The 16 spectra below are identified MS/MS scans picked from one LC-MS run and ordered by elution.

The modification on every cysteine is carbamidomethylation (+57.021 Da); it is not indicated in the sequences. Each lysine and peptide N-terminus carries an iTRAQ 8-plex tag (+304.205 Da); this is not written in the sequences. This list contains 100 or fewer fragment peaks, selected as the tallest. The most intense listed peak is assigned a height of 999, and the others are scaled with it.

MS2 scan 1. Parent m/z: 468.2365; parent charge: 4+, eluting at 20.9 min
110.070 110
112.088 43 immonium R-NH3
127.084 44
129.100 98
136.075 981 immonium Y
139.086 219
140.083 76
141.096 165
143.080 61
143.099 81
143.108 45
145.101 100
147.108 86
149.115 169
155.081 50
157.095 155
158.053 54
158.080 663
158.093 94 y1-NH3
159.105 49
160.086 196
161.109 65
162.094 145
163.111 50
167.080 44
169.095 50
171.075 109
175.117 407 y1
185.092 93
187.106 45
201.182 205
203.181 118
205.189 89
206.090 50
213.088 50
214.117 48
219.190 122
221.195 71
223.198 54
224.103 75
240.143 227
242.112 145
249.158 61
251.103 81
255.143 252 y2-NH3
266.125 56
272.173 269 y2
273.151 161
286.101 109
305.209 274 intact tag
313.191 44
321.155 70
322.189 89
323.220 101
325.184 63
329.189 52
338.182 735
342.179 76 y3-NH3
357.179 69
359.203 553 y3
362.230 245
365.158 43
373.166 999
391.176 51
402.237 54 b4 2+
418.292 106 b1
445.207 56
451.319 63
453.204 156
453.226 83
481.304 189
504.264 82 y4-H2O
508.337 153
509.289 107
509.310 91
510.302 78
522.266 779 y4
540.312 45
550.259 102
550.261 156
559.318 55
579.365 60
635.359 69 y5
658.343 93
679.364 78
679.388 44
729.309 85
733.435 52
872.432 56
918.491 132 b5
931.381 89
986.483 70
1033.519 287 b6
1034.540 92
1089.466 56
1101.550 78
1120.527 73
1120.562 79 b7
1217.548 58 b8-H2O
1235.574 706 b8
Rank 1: LNRDDDSDLYSPR
Probability correct: 0.99
Backbone bonds with an ion: 10 of 12

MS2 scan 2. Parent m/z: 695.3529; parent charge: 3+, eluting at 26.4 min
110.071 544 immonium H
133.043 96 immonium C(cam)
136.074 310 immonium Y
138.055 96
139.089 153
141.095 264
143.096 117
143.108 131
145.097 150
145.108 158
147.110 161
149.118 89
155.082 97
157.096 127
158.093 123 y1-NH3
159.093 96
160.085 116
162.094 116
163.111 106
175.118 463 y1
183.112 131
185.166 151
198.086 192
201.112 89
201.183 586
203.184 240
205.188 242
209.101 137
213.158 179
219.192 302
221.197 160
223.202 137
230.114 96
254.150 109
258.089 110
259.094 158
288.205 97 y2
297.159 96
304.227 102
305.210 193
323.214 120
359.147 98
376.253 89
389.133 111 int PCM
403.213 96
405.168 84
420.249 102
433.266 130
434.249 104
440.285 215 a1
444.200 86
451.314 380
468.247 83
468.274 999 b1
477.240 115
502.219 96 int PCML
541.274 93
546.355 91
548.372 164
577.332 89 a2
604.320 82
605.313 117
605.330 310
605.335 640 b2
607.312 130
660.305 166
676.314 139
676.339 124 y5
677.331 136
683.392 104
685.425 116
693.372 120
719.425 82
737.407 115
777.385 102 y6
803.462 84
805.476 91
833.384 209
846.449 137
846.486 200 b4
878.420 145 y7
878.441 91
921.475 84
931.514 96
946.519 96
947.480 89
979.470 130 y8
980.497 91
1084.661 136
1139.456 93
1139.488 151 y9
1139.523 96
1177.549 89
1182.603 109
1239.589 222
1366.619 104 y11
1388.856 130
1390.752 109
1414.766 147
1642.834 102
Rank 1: YHIQVCTTTPCMLR
Probability correct: 0.99
Backbone bonds with an ion: 11 of 13

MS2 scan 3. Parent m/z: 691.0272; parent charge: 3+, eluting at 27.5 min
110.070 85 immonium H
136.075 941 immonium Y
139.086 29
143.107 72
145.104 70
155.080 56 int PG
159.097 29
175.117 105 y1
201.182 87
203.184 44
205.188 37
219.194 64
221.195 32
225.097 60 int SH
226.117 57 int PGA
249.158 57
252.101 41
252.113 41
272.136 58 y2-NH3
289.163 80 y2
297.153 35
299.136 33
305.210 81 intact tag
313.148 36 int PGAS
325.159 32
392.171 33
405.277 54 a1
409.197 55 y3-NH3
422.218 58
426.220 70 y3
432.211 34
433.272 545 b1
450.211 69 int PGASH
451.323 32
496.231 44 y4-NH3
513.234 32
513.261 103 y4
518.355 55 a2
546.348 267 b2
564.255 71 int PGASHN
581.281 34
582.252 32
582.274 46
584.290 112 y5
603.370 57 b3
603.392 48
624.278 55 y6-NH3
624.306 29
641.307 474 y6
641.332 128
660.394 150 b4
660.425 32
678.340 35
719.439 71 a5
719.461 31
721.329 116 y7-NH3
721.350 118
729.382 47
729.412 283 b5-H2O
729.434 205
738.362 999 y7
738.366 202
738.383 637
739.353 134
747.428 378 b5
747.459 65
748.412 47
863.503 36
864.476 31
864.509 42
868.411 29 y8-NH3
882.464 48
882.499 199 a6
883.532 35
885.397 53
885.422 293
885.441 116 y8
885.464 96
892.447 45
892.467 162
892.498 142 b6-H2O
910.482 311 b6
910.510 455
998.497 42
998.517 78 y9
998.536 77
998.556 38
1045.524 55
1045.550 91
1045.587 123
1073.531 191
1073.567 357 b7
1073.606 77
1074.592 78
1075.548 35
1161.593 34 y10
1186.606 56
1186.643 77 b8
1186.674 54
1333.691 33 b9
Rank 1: QLGGSYYIFPGASHNR
Probability correct: 0.99
Backbone bonds with an ion: 15 of 15

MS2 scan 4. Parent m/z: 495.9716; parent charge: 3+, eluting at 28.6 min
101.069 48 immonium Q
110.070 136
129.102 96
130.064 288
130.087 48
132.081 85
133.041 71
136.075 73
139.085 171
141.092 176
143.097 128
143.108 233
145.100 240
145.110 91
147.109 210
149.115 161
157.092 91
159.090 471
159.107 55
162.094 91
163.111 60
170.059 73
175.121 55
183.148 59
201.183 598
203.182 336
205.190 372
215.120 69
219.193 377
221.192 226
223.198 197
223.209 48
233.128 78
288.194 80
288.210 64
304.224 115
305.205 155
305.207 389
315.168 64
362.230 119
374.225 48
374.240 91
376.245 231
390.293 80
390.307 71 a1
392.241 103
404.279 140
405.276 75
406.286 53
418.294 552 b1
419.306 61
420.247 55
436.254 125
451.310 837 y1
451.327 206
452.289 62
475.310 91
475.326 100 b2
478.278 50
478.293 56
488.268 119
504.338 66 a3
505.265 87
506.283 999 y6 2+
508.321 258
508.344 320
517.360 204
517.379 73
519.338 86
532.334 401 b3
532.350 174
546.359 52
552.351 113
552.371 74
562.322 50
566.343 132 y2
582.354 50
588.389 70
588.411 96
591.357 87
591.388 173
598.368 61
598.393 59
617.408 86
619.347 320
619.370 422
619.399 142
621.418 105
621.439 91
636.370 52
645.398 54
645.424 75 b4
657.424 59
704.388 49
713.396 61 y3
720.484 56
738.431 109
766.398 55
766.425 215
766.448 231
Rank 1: LGGLQFDK
Probability correct: 0.90
Backbone bonds with an ion: 7 of 7

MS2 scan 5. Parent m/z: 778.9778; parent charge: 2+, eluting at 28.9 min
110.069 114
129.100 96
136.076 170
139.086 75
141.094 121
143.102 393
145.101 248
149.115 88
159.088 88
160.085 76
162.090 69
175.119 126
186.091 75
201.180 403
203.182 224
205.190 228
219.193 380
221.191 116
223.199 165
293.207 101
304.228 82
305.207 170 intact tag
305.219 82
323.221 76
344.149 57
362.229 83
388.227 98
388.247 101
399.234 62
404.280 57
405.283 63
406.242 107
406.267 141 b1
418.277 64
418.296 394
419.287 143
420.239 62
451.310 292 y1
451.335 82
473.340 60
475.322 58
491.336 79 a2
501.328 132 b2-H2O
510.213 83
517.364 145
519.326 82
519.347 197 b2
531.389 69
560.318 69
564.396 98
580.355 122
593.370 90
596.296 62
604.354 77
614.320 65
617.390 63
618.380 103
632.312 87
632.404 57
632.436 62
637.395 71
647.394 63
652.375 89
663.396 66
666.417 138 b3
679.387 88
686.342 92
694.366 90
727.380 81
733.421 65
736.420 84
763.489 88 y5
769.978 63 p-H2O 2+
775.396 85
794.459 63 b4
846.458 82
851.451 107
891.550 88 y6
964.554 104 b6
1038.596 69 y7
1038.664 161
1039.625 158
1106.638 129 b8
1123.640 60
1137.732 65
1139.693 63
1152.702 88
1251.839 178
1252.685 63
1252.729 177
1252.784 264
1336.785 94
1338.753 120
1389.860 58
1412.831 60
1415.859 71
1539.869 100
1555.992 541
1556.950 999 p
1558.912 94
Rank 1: TIFQGIAAK
Probability correct: 0.90
Backbone bonds with an ion: 6 of 8

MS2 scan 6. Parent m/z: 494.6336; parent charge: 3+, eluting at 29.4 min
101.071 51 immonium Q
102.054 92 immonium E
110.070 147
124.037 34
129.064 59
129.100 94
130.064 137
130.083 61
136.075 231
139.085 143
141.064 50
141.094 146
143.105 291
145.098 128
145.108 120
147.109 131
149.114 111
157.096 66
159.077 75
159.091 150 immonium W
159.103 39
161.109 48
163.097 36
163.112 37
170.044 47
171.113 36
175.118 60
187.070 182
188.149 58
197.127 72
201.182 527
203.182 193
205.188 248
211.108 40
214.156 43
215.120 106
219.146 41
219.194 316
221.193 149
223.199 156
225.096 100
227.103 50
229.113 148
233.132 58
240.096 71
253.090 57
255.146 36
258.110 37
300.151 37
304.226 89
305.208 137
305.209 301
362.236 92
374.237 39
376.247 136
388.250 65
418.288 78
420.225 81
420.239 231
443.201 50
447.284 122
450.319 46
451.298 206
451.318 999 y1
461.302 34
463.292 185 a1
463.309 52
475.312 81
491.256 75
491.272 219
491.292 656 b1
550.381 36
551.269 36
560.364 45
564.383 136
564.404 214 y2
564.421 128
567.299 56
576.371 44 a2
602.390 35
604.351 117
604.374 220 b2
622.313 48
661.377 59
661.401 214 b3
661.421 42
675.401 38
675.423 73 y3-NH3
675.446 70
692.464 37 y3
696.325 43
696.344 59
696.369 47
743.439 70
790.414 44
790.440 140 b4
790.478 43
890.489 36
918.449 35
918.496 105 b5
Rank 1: WLGEQLK
Probability correct: 0.99
Backbone bonds with an ion: 6 of 6

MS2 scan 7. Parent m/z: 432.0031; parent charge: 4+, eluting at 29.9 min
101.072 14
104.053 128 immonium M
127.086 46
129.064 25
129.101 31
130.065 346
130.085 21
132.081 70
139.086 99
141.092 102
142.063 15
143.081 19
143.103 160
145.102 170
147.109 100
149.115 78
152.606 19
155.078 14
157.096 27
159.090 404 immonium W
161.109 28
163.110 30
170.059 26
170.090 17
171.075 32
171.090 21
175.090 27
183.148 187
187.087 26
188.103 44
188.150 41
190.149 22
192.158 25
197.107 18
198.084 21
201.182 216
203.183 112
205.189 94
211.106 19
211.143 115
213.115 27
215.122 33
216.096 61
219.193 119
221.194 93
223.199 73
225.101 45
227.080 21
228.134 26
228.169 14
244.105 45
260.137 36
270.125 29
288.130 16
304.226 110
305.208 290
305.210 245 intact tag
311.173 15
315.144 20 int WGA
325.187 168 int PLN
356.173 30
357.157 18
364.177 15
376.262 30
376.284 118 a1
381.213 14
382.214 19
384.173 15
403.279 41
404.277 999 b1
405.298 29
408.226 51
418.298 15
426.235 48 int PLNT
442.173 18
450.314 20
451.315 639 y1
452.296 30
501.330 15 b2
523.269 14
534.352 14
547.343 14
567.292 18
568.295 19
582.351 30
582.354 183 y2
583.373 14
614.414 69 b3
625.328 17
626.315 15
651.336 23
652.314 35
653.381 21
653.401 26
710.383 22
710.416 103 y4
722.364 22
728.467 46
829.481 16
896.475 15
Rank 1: VPLNTWGAMK
Probability correct: 0.99
Backbone bonds with an ion: 6 of 9

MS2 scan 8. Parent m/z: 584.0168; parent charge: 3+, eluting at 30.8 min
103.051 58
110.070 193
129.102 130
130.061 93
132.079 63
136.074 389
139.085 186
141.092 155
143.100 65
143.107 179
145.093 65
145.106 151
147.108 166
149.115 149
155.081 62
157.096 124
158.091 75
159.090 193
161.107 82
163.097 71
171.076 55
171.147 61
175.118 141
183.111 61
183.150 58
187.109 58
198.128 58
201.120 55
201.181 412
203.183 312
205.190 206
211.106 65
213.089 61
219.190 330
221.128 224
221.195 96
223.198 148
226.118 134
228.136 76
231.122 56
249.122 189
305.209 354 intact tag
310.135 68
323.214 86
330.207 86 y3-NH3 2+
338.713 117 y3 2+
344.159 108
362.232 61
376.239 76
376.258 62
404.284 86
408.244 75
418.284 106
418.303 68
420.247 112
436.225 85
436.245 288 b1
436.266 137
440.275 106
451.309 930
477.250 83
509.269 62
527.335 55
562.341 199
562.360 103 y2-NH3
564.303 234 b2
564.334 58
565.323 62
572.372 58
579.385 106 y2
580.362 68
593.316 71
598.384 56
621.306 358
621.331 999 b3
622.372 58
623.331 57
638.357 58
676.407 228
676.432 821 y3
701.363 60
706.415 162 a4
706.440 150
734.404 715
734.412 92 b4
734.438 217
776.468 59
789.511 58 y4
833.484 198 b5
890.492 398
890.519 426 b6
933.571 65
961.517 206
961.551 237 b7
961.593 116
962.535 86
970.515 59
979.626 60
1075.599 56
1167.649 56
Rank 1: MQGLVGALPQK
Probability correct: 0.99
Backbone bonds with an ion: 9 of 10

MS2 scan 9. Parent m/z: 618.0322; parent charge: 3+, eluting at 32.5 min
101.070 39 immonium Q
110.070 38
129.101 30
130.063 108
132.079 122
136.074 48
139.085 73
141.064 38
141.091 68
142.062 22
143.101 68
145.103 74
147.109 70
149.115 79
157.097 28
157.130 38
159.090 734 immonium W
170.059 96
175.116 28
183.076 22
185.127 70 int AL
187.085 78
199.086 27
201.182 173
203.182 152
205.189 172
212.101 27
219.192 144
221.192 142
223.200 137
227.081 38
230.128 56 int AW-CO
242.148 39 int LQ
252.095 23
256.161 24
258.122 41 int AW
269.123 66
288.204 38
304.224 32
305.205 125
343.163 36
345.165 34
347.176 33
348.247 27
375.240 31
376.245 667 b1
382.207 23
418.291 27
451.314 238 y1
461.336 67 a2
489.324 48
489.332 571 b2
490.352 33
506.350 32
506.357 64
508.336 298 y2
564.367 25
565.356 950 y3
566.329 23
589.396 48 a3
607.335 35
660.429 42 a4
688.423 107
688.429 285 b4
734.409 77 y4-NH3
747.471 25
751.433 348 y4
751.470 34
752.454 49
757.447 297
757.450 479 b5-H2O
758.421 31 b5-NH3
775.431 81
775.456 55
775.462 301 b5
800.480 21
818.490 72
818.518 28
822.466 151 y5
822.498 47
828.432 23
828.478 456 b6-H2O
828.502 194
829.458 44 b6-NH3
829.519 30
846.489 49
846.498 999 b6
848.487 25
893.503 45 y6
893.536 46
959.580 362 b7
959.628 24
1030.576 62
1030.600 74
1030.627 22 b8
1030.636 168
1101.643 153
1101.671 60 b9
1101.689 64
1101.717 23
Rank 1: ALQASALAAWGGK
Probability correct: 0.99
Backbone bonds with an ion: 11 of 12

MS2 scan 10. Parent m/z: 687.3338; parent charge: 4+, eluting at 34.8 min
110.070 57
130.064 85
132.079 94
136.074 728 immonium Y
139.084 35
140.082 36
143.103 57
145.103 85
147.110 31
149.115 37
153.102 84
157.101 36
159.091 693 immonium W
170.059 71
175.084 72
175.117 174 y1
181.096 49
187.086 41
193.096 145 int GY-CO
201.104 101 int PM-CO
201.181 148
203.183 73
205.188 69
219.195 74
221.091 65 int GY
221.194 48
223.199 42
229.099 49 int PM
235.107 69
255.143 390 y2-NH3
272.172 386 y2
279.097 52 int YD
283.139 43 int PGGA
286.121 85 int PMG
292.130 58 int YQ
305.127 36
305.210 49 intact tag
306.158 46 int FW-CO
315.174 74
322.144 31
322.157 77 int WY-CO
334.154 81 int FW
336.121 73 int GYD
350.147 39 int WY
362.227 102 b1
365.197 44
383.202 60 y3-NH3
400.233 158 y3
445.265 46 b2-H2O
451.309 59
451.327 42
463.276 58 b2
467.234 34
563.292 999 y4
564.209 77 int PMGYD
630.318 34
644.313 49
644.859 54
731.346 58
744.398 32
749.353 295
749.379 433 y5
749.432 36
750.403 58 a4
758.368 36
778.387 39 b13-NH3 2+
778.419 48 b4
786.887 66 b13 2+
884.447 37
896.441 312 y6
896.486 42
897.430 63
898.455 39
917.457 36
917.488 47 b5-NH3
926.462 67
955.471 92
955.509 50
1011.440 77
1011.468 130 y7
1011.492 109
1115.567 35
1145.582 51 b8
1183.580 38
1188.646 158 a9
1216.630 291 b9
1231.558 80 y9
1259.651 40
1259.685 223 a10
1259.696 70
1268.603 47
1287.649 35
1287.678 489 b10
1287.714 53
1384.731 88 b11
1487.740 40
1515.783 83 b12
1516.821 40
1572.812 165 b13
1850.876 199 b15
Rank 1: GTWERPGGAAPMGYDFWYQPR
Probability correct: 0.99
Backbone bonds with an ion: 16 of 20

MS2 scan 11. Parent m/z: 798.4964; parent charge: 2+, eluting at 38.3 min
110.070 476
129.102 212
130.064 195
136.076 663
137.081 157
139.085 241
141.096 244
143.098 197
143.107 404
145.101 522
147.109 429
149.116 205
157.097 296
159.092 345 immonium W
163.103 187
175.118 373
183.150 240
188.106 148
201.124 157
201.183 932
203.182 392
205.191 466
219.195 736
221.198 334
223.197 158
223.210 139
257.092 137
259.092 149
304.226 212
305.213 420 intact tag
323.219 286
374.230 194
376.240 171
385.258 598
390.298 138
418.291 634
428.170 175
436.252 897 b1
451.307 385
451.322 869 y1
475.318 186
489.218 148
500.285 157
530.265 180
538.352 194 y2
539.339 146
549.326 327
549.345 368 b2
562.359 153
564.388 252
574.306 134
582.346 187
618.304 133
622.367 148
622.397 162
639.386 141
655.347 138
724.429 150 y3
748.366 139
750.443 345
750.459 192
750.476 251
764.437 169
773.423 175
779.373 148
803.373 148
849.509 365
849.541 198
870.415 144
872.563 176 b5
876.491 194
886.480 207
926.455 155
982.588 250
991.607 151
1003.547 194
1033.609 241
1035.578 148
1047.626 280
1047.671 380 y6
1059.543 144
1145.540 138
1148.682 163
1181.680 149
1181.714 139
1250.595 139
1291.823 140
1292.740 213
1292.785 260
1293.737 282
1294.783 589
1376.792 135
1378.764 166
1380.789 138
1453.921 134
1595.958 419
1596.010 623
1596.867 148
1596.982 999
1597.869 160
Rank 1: MLPLIWSK
Probability correct: 0.90
Backbone bonds with an ion: 5 of 7

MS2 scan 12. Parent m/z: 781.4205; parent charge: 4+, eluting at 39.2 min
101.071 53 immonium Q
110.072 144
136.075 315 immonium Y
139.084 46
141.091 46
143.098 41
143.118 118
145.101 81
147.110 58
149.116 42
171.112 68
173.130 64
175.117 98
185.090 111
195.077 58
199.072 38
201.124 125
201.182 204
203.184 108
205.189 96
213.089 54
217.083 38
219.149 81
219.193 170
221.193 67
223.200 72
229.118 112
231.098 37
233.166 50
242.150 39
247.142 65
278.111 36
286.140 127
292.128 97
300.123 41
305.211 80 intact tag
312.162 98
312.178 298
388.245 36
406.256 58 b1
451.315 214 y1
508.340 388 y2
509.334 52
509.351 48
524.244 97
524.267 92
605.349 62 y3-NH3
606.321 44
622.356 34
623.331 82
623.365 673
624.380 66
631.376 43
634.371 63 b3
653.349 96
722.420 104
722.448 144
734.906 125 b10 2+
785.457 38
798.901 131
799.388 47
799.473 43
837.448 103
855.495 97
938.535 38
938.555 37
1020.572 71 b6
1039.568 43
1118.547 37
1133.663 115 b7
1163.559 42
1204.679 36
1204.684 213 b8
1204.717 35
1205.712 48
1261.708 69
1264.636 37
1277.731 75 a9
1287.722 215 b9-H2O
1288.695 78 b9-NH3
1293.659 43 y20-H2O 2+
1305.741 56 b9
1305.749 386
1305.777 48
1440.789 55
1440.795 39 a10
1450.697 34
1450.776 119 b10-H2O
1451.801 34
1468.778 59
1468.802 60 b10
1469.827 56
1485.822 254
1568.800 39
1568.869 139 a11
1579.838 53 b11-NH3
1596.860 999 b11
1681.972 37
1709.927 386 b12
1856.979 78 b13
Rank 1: TLDRETIATYQLFVETTDVNGK
Probability correct: 0.99
Backbone bonds with an ion: 12 of 21

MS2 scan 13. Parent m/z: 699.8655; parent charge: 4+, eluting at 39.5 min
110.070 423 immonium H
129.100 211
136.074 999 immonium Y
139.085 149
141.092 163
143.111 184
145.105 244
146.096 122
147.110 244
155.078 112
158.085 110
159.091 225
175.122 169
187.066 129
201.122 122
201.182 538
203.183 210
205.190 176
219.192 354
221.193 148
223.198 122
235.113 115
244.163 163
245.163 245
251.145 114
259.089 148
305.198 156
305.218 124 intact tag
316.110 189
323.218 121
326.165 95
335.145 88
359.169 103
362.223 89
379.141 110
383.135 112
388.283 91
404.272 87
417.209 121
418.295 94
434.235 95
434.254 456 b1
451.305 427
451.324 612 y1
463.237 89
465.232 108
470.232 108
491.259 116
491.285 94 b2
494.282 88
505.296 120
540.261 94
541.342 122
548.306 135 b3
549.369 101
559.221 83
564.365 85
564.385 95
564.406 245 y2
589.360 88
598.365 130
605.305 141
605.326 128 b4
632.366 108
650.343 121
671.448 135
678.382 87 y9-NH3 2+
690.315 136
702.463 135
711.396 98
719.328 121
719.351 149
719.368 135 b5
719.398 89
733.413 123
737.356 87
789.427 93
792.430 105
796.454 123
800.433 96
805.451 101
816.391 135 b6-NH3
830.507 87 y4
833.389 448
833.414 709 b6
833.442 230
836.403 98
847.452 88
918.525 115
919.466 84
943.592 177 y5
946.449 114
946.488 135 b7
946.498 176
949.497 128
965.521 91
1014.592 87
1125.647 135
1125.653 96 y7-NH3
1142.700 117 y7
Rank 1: EGGGNNLYGEEMVQALEHLK
Probability correct: 0.99
Backbone bonds with an ion: 12 of 19

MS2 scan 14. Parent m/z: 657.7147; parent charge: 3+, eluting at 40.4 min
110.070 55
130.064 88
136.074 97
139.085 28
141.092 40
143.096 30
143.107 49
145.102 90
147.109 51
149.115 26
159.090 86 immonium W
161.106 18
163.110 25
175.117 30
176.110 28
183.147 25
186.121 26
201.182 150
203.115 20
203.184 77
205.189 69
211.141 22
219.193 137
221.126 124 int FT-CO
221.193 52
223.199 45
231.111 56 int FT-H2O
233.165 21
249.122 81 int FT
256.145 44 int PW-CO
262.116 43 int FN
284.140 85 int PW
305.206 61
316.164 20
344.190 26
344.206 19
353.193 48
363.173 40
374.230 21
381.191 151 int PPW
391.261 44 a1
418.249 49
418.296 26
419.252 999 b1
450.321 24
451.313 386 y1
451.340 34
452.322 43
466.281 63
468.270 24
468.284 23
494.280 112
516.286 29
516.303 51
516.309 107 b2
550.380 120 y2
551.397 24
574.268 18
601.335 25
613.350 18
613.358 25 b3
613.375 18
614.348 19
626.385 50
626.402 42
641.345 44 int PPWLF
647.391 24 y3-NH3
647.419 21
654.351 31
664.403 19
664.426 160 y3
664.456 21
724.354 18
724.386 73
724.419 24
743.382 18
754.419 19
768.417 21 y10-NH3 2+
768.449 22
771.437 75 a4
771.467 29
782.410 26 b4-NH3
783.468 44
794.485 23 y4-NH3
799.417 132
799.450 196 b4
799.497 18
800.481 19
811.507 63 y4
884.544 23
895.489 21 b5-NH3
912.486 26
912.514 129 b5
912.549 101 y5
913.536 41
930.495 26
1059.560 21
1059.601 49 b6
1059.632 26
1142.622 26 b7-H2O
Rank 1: NPPWLFTFNVK
Probability correct: 0.99
Backbone bonds with an ion: 10 of 10

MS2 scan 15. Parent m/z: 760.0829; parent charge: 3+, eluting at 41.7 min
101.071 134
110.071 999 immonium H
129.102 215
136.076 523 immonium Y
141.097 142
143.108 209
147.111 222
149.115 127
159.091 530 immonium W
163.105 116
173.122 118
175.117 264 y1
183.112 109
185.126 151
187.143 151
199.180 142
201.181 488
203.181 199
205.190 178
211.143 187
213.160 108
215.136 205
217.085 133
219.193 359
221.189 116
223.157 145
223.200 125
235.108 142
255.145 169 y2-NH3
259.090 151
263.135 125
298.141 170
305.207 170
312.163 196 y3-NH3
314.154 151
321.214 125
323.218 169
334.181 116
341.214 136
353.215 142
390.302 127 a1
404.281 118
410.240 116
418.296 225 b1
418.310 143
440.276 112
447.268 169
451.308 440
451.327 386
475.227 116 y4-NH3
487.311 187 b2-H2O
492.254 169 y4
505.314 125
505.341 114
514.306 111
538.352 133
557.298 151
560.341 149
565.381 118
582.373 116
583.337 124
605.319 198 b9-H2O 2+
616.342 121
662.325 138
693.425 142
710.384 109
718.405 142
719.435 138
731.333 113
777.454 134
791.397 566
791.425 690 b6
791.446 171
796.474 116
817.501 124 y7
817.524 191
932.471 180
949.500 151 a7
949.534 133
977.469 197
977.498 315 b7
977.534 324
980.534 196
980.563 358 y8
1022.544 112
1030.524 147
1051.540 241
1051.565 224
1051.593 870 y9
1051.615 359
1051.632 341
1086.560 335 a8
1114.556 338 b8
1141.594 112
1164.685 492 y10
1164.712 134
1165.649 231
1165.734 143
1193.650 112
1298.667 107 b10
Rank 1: LSGGGDWHIAYVLLYGPR
Probability correct: 0.99
Backbone bonds with an ion: 9 of 17

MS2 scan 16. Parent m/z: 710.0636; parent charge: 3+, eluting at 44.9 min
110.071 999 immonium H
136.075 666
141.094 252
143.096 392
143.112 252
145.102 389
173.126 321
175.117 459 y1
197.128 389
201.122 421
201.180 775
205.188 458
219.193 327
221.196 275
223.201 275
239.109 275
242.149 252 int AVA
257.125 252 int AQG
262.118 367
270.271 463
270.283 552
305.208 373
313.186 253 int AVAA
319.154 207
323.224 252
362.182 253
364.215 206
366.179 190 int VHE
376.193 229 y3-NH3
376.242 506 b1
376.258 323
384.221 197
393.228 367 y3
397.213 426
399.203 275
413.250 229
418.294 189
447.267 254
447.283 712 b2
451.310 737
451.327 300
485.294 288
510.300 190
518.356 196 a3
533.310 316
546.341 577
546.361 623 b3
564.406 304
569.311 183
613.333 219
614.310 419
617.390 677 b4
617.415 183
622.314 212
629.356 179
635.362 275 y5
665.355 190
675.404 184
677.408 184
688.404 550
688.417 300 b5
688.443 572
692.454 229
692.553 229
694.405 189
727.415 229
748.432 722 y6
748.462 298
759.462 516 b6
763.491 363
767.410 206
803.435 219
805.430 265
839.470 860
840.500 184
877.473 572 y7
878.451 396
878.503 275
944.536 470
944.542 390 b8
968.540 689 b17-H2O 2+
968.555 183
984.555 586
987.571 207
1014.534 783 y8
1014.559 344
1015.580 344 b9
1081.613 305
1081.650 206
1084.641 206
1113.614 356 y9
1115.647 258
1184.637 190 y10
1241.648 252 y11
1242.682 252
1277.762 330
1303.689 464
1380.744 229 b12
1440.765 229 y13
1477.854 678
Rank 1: AAVAAAQGAVHELLEFAR
Probability correct: 0.99
Backbone bonds with an ion: 15 of 17

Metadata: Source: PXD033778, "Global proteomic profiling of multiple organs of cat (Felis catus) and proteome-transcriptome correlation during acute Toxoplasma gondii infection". The biological source of the sample is Felis catus. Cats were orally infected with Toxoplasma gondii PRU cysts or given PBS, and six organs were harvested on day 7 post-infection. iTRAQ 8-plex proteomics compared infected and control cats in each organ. The sample: time: 7 days post-infection. Protease for the digest: trypsin. The instrument used was TripleTOF 5600.